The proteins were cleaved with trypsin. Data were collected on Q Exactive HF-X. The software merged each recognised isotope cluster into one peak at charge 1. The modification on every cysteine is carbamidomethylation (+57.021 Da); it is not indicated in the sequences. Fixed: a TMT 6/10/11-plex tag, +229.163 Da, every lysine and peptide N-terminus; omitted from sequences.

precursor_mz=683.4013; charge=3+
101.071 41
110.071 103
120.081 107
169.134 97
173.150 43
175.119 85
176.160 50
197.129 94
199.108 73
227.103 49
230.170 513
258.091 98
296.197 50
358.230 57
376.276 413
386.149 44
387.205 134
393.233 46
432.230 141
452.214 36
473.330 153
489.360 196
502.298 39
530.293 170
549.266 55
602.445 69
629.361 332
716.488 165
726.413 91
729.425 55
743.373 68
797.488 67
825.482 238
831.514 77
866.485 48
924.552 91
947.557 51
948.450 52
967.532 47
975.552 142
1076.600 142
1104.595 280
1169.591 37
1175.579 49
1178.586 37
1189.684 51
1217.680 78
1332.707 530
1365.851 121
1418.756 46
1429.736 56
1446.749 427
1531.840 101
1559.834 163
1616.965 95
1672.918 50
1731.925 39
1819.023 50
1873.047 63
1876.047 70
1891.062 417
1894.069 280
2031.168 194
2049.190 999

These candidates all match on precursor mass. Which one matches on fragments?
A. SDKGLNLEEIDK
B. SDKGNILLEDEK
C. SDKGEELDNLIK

Result: C, SDKGEELDNLIK.

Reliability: 0.99
Annotation: cleaved tag at 230.170, y1 at 376.276, b2 at 432.230, y2 at 489.360, y3 at 602.445, y4 at 716.488, y5 at 831.514, a5 at 947.557, b5 at 975.552, a6 at 1076.600, b6 at 1104.595, a7 at 1189.684, b7 at 1217.680, b8 at 1332.707, a9 at 1418.756, b9 at 1446.749, a10 at 1531.840, b10 at 1559.834, y10 at 1616.965, b11 at 1672.918